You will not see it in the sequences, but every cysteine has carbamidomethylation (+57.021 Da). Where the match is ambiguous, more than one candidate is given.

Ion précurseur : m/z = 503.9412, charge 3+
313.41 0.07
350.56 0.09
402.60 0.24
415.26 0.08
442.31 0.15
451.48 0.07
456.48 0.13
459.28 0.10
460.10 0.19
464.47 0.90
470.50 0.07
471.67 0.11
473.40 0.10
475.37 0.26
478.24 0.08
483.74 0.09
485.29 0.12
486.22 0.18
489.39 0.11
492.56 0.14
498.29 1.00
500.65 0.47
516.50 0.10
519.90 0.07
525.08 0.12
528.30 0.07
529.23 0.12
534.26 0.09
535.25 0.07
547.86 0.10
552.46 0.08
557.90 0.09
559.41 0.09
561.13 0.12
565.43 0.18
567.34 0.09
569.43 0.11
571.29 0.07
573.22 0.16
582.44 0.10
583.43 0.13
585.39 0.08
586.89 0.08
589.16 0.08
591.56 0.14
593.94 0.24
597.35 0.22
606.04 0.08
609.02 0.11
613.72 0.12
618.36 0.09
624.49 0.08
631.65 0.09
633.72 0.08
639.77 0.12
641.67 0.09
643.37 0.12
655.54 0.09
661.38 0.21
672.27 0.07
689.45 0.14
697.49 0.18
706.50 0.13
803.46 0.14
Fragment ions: y6 = 706.50 | y7 +P = 803.46 | y11^2 = 655.54 | b4 = 442.31 | b5-18 = 552.46 | b10^2 or y10-18^2 = 582.44 | y10^2 or y5 = 591.56 | precursor-18^3 = 498.29
Candidates:
1. EAKLQHPDMLVTK, 99%
Modifications: none
Chemical formula: C66H112N18O20S
Calculated mass: 1508.8021 Da
Intensity explained: 19%
Cleavages seen: 4 of 12
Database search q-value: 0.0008
From protein: Band 4.1-like protein 1 isoform X1 (EPB41L1, A0ABM5G606)
Protein positions: 1871-1883
Organism: Pogona vitticeps
Measured neutral mass: 1508.802 Da
Stretches of unproven order: E1-A2, K3-L4, Q5-H6, D8-K13

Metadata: Organism of origin: Pogona vitticeps. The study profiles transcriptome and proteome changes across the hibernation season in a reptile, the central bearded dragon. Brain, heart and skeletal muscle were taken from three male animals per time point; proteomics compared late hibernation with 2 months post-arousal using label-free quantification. Digested with trypsin. MS/MS acquired on Orbitrap Fusion Lumos. Fragments were measured at unit resolution, so match them within 0.5 m/z.